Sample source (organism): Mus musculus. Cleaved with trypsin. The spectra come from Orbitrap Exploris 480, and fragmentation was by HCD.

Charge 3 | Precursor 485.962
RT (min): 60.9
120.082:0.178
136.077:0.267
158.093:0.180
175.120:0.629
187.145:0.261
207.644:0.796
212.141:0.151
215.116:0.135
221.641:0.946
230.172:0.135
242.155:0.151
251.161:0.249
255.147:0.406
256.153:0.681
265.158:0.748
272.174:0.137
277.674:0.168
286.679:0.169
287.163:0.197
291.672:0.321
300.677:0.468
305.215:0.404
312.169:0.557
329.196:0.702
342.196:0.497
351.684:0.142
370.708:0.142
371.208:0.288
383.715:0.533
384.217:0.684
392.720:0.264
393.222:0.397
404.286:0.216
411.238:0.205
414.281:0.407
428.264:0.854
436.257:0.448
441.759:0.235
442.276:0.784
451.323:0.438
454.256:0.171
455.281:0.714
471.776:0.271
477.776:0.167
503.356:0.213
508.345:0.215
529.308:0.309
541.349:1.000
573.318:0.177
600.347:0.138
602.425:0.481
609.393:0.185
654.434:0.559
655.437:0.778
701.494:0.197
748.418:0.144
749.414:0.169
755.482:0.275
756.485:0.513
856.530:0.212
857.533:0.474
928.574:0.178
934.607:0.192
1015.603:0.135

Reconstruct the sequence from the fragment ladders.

A neutral mass of 1454.864 Da follows from the precursor at m/z 485.962 with charge 3+.

Series: y; read from: C-terminus; start: water plus a proton (19.018):
y1 175.120: +156.102 = R
y2 272.174: +97.054 = P
y3 329.196: +57.022 = G
y4 428.264: +99.068 = V
y5 541.349: +113.085 = L/I
y6 654.434: +113.085 = L/I
y7 755.482: +101.048 = T
y8 856.530: +101.048 = T
Remainder from the last y ion to MH+: 599.34 = a stretch of undetermined residues

The b series goes from the N-terminus, and its starting value is a proton (1.007):
b1 442.276: +441.269 = H with the terminal +304.21
b2 529.308: +87.032 = S
b3 600.347: +71.039 = A

The matched peptide reads [TMTpro]-HSATTLLVGPR and has a calculated mass of 1454.853 Da. The mass differences alone cannot distinguish L from I.

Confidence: 0.99
Fragment matches:
175.120: y1
272.174: y2
329.196: y3
428.264: y4
541.349: y5
654.434: y6
755.482: y7
856.530: y8
442.276: b1
221.641: b1++
529.308: b2
265.158: b2++
600.347: b3
300.677: b3++
158.093: y1-NH3
255.147: y2-NH3
312.169: y3-NH3
411.238: y4-NH3
455.281: y9-H2O++
256.153: b2-H2O++
291.672: b3-H2O++
342.196: b4-H2O++
392.720: b5-H2O++
414.281: a1
305.215: intact tag